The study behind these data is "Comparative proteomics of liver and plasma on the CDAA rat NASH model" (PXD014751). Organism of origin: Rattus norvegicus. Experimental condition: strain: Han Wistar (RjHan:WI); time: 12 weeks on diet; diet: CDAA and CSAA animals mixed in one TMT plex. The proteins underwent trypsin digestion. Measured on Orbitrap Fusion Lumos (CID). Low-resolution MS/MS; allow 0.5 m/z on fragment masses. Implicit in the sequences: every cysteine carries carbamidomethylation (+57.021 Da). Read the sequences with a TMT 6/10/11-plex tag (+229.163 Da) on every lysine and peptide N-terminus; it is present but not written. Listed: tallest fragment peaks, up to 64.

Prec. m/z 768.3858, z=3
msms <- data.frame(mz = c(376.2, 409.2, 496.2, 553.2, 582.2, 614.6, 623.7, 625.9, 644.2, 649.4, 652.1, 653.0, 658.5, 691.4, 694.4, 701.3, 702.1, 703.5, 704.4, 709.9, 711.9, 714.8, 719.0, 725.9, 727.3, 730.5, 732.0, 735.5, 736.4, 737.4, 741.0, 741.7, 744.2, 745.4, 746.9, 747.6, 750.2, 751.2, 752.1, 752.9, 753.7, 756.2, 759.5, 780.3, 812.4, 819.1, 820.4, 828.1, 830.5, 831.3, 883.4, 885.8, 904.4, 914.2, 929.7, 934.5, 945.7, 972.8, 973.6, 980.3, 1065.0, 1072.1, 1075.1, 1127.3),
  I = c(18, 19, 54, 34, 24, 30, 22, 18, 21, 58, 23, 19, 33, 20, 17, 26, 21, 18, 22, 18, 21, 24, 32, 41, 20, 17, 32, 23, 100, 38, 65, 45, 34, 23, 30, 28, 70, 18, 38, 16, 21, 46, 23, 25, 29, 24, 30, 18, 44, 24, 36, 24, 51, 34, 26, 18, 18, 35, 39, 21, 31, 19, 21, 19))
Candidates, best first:
1) GAPVYVIDTTSSACVGSAYR, very likely
Chemical formula: C97[13C]4H160N25[15N]O33S; Error: -4.8 ppm; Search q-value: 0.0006; Source protein: Xylulose kinase (Xylb, Q3MIF4); Protein positions: 457-476; Organism: Rattus norvegicus; Observed mass: 2302.136 Da
Peak identities:
y3 409.2
y4 496.2
y5 553.2
y7 812.4
y8 883.4
y14++ 744.2
y18++ 973.6
b7 929.7
b10++ 623.7
b16++ 904.4
b19++ 1065.0
b11-H2O++ 658.5